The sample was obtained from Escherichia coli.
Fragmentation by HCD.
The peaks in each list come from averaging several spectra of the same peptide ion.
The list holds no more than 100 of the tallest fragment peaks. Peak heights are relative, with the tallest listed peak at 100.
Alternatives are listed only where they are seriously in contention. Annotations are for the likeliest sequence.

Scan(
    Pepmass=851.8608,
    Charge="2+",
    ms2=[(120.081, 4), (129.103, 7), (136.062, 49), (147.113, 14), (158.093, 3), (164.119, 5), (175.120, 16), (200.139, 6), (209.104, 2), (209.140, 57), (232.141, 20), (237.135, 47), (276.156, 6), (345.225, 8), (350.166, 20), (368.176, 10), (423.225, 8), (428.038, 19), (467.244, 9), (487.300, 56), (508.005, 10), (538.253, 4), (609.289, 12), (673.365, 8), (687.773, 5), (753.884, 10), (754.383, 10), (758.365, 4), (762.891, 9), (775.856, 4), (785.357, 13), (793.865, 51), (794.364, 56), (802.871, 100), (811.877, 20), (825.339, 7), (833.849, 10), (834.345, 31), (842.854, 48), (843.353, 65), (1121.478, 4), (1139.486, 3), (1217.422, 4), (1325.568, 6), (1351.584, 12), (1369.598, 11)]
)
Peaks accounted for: 120.081: immonium F, 129.103: y1-18, 147.113: y1, 209.140: a2, 237.135: b2, 276.156: y2, 350.166: b3-18, 368.176: b3, 423.225: y3, 467.244: b4, 538.253: y4, 609.289: y5, 802.871: precursor-98(2+), 842.854: precursor-18(2+), 843.353: precursor-17(2+)
Top hit: HVMVS[Phospho]TGTSNADFEK, probability 0.70; HVMVSTGTS[Phospho]NADFEK, probability 0.10; HVMVST[Phospho]GTSNADFEK, probability 0.10; HVMVSTGT[Phospho]SNADFEK, probability 0.05
The fragments leave the site open.